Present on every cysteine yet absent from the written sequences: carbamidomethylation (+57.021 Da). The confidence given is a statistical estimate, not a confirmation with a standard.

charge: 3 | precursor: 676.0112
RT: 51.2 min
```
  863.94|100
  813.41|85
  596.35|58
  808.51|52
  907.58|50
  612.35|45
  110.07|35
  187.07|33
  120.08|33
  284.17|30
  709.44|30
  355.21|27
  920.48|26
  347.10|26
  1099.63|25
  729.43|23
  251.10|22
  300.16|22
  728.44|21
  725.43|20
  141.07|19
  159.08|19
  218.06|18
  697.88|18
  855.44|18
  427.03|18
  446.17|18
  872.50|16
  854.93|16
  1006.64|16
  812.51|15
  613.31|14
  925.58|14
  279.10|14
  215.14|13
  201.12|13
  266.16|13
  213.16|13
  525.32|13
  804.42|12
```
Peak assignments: -
Interpretation: unidentified
Precursor neutral mass: 2025.012 Da

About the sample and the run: Sampled organism(s): Danio rerio. Sample conditions: material: gastrointestinal tract. The protease here was trypsin. Data were collected with HCD fragmentation on Q Exactive HF.